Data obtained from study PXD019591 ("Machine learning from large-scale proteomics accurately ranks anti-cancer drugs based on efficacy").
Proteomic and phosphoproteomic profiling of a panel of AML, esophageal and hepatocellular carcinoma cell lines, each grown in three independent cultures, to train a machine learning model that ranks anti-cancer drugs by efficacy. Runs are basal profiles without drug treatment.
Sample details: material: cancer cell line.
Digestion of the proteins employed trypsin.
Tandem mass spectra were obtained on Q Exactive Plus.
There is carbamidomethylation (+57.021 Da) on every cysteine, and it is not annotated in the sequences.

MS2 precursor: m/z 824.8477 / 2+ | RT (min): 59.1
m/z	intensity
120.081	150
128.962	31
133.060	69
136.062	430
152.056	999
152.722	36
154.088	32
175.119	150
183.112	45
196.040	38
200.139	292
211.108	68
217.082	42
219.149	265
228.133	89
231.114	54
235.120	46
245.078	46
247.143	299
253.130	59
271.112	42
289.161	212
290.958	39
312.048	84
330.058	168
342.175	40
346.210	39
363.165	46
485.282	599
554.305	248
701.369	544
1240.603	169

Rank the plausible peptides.
NLNNS[Phospho]NLFS[Phospho]PVNR [confident]

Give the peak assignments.
immonium F = 120.081, y1 = 175.119, a2 = 200.139, b2-NH3 = 211.108, b2 = 228.133, y2 = 289.161, b3 = 342.175, y4 = 485.282, y5-H3PO4 = 554.305, y6-H3PO4 = 701.369

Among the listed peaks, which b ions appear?
b2 and b3.

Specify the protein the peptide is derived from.
Nuclear pore complex protein Nup98-Nup96 (NUP98, P52948), residues 604 to 616.